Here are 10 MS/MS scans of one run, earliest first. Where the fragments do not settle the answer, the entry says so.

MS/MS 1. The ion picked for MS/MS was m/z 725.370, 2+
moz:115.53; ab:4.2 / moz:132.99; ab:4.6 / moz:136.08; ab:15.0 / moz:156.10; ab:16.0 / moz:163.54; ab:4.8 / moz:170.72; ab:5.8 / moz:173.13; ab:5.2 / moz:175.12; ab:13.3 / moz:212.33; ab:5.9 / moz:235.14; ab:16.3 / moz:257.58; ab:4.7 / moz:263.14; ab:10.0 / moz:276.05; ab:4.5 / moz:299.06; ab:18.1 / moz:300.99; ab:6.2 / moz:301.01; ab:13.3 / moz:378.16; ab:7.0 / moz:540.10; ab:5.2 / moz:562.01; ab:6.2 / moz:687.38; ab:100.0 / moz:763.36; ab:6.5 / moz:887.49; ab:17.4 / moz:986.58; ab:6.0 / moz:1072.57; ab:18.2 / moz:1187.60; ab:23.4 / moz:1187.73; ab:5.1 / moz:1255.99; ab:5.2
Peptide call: VYDGQK[Lactyl]PGTSGLR
Match confidence: 40%
Annotated peaks:
136.08  imm(Y)
175.12  y1
235.14  a2
263.14  b2
378.16  b3
687.38  y7
763.36  b6
887.49  y8
1072.57  y10
1187.60  y11

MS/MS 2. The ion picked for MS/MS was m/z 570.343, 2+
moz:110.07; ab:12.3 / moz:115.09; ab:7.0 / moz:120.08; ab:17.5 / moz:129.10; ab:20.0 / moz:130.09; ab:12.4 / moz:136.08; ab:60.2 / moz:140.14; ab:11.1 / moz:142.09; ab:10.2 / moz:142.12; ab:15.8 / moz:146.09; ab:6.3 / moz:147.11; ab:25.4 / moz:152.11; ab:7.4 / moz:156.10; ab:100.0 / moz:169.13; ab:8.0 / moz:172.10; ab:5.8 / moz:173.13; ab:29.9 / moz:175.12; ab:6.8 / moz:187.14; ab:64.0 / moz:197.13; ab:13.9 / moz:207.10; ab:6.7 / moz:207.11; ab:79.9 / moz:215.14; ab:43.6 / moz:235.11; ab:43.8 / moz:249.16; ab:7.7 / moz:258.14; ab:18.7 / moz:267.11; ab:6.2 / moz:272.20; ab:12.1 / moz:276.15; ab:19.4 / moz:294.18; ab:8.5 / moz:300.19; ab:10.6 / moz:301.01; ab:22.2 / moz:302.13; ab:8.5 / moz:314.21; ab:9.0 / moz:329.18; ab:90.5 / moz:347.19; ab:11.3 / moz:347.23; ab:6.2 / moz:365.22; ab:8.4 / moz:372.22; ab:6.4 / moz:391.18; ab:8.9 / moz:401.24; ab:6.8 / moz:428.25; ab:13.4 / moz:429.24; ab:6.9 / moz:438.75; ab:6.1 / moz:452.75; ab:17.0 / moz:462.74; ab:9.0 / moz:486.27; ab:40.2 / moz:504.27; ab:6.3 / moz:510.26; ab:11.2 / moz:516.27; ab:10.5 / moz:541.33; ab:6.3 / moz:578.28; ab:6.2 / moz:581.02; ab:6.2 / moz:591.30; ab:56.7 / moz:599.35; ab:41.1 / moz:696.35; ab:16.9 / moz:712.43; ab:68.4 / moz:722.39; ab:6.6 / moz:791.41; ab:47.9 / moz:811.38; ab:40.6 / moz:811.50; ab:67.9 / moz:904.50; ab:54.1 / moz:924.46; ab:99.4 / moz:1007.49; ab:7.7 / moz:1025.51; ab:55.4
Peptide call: GAK[Lactyl]VLLGGGPAK
Match confidence: 90%
Modified residues: lactylation on K3
Annotated peaks:
129.10  y1-18
130.09  y1-17
147.11  y1
329.18  b3
372.22  y4
428.25  b4
429.24  y5
486.27  y6
541.33  b5
599.35  y7
712.43  y8
811.50  y9

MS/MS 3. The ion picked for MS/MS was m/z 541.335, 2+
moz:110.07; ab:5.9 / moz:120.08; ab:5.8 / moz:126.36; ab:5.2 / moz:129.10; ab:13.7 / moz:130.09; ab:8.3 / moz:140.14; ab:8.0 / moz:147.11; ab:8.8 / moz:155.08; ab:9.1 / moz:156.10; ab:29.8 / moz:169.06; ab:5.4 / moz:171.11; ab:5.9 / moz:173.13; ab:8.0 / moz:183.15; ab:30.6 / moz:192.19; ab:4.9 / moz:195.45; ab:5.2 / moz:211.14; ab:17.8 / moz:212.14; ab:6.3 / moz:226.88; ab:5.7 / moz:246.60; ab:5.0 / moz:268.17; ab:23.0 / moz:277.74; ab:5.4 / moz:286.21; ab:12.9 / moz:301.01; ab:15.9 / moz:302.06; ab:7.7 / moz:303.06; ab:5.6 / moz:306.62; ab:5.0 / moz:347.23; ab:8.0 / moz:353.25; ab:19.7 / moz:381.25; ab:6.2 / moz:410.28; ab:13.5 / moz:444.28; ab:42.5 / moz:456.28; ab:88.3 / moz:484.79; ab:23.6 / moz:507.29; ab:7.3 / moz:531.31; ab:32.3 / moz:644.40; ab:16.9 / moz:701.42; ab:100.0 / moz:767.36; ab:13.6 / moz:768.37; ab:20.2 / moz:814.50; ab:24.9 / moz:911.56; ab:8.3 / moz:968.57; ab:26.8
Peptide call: IGPLGLSPK[Lactyl]K
Match confidence: 90%
Modified residues: lactylation on K9
Annotated peaks:
129.10  y1-18
130.09  y1-17
147.11  y1
155.08  GP internal
171.11  b2
183.15  PL-28 internal
211.14  PL internal
268.17  b3
347.23  y2
353.25  a4
381.25  b4
444.28  y3
456.28  y8^2
484.79  y9^2
531.31  y4
644.40  y5
701.42  y6
814.50  y7
911.56  y8
968.57  y9

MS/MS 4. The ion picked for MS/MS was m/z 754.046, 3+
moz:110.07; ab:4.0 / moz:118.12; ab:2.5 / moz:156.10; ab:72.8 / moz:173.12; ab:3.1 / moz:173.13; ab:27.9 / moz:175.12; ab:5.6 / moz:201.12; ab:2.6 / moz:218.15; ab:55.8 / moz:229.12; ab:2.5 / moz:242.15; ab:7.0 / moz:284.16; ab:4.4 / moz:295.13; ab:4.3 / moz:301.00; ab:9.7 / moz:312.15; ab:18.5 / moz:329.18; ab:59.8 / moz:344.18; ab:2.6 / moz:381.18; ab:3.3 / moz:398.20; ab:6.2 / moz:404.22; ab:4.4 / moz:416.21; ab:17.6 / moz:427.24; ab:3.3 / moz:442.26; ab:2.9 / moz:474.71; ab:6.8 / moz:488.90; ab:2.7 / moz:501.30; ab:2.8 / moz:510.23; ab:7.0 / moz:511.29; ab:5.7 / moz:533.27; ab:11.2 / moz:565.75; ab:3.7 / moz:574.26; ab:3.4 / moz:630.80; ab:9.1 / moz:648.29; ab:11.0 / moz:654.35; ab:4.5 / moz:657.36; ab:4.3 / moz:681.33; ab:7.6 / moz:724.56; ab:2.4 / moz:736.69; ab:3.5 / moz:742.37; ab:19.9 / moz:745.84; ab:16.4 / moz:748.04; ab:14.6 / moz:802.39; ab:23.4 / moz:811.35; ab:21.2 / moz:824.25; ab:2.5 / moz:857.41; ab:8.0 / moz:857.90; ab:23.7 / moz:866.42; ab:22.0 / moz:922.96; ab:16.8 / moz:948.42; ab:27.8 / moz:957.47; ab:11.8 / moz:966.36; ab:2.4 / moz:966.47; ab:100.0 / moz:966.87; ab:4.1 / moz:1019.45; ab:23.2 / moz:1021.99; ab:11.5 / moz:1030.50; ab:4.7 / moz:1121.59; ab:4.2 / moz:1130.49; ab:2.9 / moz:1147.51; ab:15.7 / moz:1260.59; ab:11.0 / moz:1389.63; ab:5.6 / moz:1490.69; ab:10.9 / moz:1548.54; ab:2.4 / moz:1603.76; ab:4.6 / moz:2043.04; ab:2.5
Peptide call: K[Lactyl]QSLQLTELQAHYDETQR
Match confidence: 90%
Modified residues: lactylation on K1
Annotated peaks:
110.07  imm(H)
173.13  a1
175.12  y1
201.12  SL internal
242.15  LQ internal
312.15  b2-17
329.18  b2
344.18  LTE internal
398.20  b3-18
404.22  y3
416.21  b3
427.24  b7-18^2
442.26  SLQL internal
474.71  y7^2
510.23  y8^2
511.29  b4-18
533.27  y4
565.75  y9-17^2
574.26  y9^2
630.80  y10^2
648.29  y5
657.36  b5
745.84  y12^2
748.04  parent-18^3
802.39  y13^2
811.35  y6
857.41  y14-18^2
857.90  y14-17^2
866.42  y14^2
922.96  y15^2
948.42  y7
957.47  y16-18^2
966.47  y16^2
1019.45  y8
1021.99  y17-17^2
1030.50  y17^2
1130.49  y9-17
1147.51  y9
1260.59  y10
1389.63  y11
1490.69  y12
1603.76  y13

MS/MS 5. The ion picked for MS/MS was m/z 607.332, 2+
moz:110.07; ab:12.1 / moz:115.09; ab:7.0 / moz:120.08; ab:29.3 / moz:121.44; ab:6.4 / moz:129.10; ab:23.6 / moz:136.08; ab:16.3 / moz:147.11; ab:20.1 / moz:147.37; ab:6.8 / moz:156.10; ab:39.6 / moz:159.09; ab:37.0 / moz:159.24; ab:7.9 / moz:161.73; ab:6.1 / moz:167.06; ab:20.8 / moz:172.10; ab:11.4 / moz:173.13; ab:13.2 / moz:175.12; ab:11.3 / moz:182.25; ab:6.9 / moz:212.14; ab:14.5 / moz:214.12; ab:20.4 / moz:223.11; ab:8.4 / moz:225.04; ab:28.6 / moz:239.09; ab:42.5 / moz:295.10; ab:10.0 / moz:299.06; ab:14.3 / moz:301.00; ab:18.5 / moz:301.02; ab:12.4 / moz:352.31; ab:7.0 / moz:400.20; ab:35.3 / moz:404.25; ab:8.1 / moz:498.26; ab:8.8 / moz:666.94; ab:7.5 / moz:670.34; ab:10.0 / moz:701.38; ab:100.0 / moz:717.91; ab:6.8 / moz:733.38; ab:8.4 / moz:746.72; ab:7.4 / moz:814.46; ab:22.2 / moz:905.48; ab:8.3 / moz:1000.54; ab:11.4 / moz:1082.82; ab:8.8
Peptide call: VNWLPAEK[Lactyl]GK
Match confidence: 90%
Modified residues: lactylation on K8
Annotated peaks:
129.10  y1-18
147.11  y1
159.09  imm(W)
214.12  b2
400.20  b3
404.25  y3
498.26  PAEK[Lactyl] internal
701.38  y6
814.46  y7
1000.54  y8

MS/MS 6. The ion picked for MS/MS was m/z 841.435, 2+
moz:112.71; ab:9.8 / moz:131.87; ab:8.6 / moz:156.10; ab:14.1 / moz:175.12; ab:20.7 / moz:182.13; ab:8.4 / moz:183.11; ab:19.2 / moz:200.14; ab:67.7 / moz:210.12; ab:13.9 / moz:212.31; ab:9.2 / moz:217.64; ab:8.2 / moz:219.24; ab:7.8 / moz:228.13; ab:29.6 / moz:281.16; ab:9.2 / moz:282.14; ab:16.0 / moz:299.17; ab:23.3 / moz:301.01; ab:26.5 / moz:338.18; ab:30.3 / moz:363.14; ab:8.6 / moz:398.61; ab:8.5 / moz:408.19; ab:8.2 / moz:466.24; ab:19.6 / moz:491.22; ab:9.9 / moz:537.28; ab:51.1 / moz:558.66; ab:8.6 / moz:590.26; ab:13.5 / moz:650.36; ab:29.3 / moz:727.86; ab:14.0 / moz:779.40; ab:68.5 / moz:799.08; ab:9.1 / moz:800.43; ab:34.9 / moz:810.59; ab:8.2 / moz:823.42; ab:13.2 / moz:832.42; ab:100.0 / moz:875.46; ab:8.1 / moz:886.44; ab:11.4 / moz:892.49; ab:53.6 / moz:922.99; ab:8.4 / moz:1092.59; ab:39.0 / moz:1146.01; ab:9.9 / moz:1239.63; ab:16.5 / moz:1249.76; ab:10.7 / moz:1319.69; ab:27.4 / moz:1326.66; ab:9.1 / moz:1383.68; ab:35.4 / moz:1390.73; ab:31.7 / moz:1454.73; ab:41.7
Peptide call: QVAGSM[Oxidation]K[Lactyl]LELAQYR
Match confidence: 90%
Modified residues: oxidation on M6 and lactylation on K7
Annotated peaks:
175.12  y1
200.14  a2
210.12  b2-18
228.13  b2
281.16  b3-18
282.14  b3-17
299.17  b3
338.18  y2
466.24  y3
537.28  y4
590.26  b6
650.36  y5
727.86  y12^2
779.40  y6
832.42  parent-18^2
875.46  y7-17
886.44  b8-17
892.49  y7
1092.59  y8
1239.63  y9
1319.69  y11-64
1326.66  y10
1383.68  y11
1390.73  y12-64
1454.73  y12

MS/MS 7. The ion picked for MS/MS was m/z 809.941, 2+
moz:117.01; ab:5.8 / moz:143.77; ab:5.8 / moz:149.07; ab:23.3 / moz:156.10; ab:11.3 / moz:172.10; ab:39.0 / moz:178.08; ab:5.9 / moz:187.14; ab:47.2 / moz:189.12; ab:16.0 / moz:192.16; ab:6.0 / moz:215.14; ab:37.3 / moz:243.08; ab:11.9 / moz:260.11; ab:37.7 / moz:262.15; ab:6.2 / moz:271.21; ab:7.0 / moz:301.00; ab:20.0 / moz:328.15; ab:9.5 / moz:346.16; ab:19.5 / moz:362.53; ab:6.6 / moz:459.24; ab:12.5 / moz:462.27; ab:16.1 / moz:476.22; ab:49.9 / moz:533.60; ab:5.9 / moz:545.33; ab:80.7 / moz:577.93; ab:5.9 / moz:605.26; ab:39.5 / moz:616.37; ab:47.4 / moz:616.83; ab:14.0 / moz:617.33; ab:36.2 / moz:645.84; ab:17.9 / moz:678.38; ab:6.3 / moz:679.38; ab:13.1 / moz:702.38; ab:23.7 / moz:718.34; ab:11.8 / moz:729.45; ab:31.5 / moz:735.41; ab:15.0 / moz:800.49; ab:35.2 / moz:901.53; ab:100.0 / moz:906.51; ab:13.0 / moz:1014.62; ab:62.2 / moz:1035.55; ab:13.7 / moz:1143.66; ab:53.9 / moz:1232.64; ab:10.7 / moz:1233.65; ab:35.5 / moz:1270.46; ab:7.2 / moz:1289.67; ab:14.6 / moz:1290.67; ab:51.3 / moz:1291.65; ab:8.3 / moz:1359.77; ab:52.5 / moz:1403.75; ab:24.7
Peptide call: M[Oxidation]QK[Lactyl]EITALAPSTIK
Match confidence: 90%
Modified residues: oxidation on M1 and lactylation on K3
Annotated peaks:
187.14  IT-28 internal
215.14  IT internal
476.22  b3
545.33  y5
605.26  b4
616.37  y6
718.34  b5
729.45  y7
800.49  y8
901.53  y9
1014.62  y10
1143.66  y11

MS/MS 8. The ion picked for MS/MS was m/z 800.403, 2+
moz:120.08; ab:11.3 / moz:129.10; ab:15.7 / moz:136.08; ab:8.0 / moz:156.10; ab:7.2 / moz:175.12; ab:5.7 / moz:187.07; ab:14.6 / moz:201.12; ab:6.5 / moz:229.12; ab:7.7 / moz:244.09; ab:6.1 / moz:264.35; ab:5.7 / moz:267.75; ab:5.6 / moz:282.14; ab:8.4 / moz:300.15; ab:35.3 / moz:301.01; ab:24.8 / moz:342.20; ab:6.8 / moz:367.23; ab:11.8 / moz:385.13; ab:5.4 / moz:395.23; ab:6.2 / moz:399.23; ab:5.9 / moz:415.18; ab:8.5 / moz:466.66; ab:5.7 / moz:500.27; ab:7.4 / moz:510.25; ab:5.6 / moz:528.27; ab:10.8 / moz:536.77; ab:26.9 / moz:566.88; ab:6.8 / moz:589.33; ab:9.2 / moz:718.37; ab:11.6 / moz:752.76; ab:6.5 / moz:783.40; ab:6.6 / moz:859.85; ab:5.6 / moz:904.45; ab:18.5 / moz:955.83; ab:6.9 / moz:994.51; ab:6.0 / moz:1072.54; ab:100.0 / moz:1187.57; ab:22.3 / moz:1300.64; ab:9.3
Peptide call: EGLLDPAWEK[Carboxymethyl]QQK
Match confidence: 70%
Annotated peaks:
129.10  y1-18
187.07  b2
201.12  LD-28 internal
229.12  LD internal
282.14  b3-18
300.15  b3
342.20  LLD internal
395.23  b4-18
500.27  a5
510.25  b5-18
528.27  b5
536.77  y8^2
589.33  y4
718.37  y5
904.45  y6
1072.54  y8
1187.57  y9
1300.64  y10

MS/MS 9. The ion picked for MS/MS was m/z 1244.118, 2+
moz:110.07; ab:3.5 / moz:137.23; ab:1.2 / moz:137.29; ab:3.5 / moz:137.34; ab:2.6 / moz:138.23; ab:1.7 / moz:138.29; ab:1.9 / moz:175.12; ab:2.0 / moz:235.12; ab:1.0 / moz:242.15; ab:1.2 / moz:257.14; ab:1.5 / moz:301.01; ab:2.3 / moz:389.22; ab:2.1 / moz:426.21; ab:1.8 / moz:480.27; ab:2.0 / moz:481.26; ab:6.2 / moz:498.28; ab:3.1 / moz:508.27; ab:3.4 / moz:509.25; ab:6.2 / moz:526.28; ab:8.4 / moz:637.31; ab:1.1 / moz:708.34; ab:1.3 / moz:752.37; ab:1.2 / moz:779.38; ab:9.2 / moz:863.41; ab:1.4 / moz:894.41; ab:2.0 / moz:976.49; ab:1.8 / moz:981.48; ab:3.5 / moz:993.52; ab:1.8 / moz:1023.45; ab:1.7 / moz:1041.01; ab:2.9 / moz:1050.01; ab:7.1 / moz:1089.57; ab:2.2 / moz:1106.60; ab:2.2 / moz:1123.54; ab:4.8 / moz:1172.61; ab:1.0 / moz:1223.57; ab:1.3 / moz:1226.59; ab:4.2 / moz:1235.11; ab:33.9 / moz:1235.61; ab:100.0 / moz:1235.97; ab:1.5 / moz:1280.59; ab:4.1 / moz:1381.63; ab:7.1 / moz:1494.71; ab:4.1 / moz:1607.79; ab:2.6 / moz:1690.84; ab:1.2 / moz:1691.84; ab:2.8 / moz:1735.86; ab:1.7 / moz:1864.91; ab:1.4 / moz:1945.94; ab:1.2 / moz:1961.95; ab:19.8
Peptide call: QLFHPEQLITGK[Lactyl]EDAANNYAR
Match confidence: 90%
Modified residues: lactylation on K12
Annotated peaks:
110.07  imm(H)
175.12  y1
235.12  HP internal
242.15  b2
389.22  b3
498.28  a4
508.27  b4-18
509.25  b4-17
526.28  b4
637.31  y5
708.34  y6
752.37  b6
779.38  y7
863.41  b7-17
894.41  y8
976.49  b8-17
981.48  y17^2
993.52  b8
1023.45  y9
1041.01  y18-18^2
1050.01  y18^2
1089.57  b9-17
1106.60  b9
1123.54  y19^2
1223.57  y10
1235.11  parent-18^2
1235.61  parent-17^2
1280.59  y11
1381.63  y12
1494.71  y13
1607.79  y14
1690.84  b14-18
1691.84  b14-17
1735.86  y15
1864.91  y16
1961.95  y17

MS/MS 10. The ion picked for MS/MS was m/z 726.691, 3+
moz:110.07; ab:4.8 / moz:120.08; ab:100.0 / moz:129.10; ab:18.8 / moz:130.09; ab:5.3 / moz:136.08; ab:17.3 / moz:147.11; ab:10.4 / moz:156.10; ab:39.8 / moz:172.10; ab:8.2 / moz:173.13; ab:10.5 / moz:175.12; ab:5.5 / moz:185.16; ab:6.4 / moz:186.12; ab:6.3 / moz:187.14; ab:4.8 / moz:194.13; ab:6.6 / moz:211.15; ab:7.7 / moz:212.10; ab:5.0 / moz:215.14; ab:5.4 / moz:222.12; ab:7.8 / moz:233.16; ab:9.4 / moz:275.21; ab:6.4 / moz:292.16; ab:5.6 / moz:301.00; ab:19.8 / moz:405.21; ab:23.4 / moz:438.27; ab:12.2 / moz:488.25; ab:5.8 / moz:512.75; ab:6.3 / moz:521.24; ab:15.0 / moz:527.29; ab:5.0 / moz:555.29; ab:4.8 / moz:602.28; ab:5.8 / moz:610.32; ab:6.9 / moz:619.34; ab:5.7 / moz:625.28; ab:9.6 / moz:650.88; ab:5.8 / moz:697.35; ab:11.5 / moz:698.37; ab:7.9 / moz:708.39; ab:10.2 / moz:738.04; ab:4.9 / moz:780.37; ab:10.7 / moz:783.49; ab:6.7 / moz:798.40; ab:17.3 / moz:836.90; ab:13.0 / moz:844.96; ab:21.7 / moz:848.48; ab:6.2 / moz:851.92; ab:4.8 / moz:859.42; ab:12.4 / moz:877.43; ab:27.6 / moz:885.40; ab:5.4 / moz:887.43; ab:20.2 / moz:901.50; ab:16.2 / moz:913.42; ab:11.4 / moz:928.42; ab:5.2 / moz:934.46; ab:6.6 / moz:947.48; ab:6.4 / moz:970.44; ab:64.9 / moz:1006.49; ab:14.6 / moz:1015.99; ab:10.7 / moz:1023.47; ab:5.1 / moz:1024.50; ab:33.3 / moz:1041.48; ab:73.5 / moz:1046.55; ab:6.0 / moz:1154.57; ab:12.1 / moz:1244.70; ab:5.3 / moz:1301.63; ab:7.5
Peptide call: FGK[Lactyl]TLEEFIAGDTSGDYKK
Match confidence: 70%
Annotated peaks:
120.08  imm(F)
129.10  y1-18
130.09  y1-17
136.08  imm(Y)
147.11  y1
187.14  TL-28 internal
215.14  TL internal
275.21  y2
292.16  YK internal
405.21  b3
438.27  y3
488.25  b4-18
512.75  b8^2
521.24  y10^2
610.32  y5
619.34  b5
697.35  y6
780.37  y14^2
798.40  y7
836.90  y15^2
859.42  b7-18
877.43  b7
887.43  y16^2
913.42  y8
970.44  y9
1006.49  b8-18
1015.99  y18^2
1023.47  y10-18
1024.50  b8
1041.48  y10
1154.57  y11
1301.63  y12

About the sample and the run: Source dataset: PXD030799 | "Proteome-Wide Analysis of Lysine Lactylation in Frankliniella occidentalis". Organism(s): Frankliniella sp. BIOUG14947-G11. Recorded for this sample: material: whole insect; extract: anti-lactyllysine immunoaffinity enrichment. Enzymatic digestion was performed using trypsin. Which instrument and fragmentation? Q Exactive HF and HCD.